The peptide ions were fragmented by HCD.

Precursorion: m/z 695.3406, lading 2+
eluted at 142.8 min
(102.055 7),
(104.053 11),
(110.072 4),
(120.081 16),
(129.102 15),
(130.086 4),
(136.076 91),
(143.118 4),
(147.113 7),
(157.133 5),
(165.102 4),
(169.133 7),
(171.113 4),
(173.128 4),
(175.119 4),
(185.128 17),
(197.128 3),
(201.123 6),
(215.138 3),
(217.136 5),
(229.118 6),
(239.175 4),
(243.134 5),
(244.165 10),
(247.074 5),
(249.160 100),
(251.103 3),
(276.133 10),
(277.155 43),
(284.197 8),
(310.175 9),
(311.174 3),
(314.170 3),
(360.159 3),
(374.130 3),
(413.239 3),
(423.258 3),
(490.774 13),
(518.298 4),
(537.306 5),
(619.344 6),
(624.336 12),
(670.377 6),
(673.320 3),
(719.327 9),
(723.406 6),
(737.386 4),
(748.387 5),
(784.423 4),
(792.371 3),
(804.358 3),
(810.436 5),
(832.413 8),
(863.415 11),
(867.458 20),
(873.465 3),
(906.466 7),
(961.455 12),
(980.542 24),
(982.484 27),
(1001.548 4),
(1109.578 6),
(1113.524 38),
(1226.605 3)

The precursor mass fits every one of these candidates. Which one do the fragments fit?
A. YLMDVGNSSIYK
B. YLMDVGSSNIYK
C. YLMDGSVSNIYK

YLMDGSVSNIYK, choice C. Per candidate, the matched b and y ions number 8 for A, 10 for B and 12 for C.

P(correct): 99%
Matched peaks: 147.113 is y1, 310.175 is y2, 423.258 is y3, 537.306 is y4, 624.336 is y5, 723.406 is y6, 810.436 is y7, 867.458 is y8, 982.484 is y9, 1113.524 is y10, 1226.605 is y11, 277.155 is b2, 129.102 is y1-H2O, 130.086 is y1-NH3, 249.160 is a2, 247.074 is internal-MD, 360.159 is internal-LMD, 104.053 is imm(M), 136.076 is imm(Y)